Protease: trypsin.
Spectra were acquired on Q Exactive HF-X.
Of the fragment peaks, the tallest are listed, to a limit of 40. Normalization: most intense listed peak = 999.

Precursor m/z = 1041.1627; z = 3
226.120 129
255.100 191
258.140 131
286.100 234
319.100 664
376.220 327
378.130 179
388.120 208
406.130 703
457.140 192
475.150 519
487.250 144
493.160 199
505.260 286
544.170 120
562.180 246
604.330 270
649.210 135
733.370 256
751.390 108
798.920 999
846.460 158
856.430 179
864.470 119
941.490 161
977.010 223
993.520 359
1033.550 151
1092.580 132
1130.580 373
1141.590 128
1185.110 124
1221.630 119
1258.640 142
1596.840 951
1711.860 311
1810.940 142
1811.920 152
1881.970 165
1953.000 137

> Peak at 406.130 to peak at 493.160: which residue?
The match is serine (S): gap 87.030, residue mass 87.032.

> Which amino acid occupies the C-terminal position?
Lysine (K).

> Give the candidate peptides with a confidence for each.
[Acetyl]-M[Oxidation]ESSSSSSGSALAAVDPQLQHFIEVETQK
Match probability: 99%
Not ruled out: none

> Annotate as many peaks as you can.
ion	m/z
internal-PQ	226.120
b2-64	255.100
y2-17	258.140
b2	319.100
y3	376.220
a3	378.130
b3-18	388.120
b3	406.130
b4-18	475.150
y4-18	487.250
b4	493.160
y4	505.260
b5-18	562.180
y5	604.330
b6-18	649.210
y6	733.370
internal-PQLQHF	751.390
y13(2+)	798.920
y7	846.460
y14(2+)	856.430
y16(2+)	941.490
y17(2+)	977.010
y8	993.520
y18(2+)	1033.550
y9	1130.580
y10	1258.640
y13	1596.840
y14	1711.860
y15	1810.940
y16	1881.970
y17	1953.000

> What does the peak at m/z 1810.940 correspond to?
Ion y15 is the peak at m/z 1810.940: the last 15 residues (VDPQLQHFIEVETQK), charge 1+.

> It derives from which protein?
Mitochondrial import inner membrane translocase subunit Tim8 A (Timm8a, Q9WVA1), residues 1 to 29.

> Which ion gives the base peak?
Identity of m/z 798.920: y13(2+) - the last 13 residues (PQLQHFIEVETQK), charge 2+.